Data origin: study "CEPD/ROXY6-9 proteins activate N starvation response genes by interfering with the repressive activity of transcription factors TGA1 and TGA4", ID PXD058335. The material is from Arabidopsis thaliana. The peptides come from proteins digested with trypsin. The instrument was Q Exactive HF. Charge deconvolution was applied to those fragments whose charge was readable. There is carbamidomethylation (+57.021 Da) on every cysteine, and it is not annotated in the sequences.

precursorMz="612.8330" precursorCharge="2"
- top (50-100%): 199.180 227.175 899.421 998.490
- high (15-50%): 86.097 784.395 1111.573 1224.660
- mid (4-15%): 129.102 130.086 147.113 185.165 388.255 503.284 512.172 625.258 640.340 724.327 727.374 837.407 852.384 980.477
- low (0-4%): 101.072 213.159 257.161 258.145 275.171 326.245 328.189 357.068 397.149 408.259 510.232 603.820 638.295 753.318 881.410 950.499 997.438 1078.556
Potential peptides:
- ILVDGSHDIQK | high
Modified residues: none
Chemical formula: C53H89N15O18
Calculated mass: 1223.6510 Da
Mass error: +0.4 ppm
Cleavages seen: 10 of 10
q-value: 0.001
Cleavage: one end was not made by the enzyme
Order not shown by the fragments: none
Fragment assignments:
147.11	y1
275.17	y2
388.26	y3
503.28	y4
640.34	y5
727.37	y6
784.40	y7
899.42	y8
998.49	y9
1111.57	y10
227.18	b2
326.25	b3
837.41	b8
950.50	b9
1078.56	b10
129.10	y1-18
130.09	y1-17
257.16	y2-18
258.15	y2-17
881.41	y8-18
980.48	y9-18
199.18	a2
1224.66	p
185.17	int. LV-28
213.16	int. LV
328.19	int. LVD
397.15	int. DGSH
86.10	imm(L/I)
101.07	imm(Q)